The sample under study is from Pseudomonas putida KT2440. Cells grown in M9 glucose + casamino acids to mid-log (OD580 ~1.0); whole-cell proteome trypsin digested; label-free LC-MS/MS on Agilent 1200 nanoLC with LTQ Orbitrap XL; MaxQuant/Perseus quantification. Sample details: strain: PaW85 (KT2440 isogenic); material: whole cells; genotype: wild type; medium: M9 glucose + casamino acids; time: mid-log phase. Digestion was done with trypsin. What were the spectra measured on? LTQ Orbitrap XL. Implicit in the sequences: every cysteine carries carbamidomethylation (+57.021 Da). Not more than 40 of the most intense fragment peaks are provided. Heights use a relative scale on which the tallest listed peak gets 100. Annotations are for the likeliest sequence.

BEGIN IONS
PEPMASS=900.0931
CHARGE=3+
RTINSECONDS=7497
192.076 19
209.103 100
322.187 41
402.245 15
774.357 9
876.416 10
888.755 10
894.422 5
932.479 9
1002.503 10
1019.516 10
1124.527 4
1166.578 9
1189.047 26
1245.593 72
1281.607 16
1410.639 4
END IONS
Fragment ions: 209.10 = b2, 1245.59 = y23(2+), 322.19 = b3, 1189.05 = y22(2+), 1281.61 = y12, 402.25 = y3, 1019.52 = y10, 876.42 = y24(3+), 1166.58 = y11, 774.36 = y14(2+), 932.48 = y9, 894.42 = prec-NH3(3+), 1124.53 = y21(2+), 1410.64 = y13
Suggested sequence: AHLEEDAGKSLHEDFSGSTGIDLNR
How sure: 90%
Chemical formula: C113H176N34O43; Calculated mass: 2697.2631 Da; Explained intensity: 89%; Backbone bonds with an ion: 11 of 24; Species: Pseudomonas putida; Neutral mass: 2697.257 Da